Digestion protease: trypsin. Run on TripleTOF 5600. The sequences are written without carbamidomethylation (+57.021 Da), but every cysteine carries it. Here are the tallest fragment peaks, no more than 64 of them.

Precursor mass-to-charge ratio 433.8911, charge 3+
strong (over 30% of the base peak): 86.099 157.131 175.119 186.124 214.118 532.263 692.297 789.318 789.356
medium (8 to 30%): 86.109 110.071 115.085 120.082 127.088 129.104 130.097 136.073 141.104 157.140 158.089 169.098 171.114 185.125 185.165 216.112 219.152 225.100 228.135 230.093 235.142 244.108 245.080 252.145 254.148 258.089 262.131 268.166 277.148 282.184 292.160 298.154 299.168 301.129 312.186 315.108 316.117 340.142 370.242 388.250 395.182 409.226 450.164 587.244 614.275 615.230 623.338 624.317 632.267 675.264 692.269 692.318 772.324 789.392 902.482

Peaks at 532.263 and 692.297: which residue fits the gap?
For a gap of 160.034, the match is cysteine (C) with carbamidomethylation, with residue mass 160.031.

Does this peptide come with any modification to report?
None.

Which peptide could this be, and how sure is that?
ALNVIPCGYHR, 99%

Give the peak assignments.
y6 = 789.36, imm(L/I) = 86.10, y4 = 532.26, a2 = 157.13, y1 = 175.12, y5 = 692.30, y6(2+) = 395.18, y6-NH3 = 772.32, imm(Y) = 136.07, imm(H) = 110.07, b3 = 299.17, b2 = 185.13, y1-NH3 = 158.09, y5-NH3 = 675.26

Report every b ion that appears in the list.
b2 and b3.

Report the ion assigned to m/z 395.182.
The m/z 395.182 peak is y6(2+), meaning the last 6 residues (PCGYHR), charge 2+.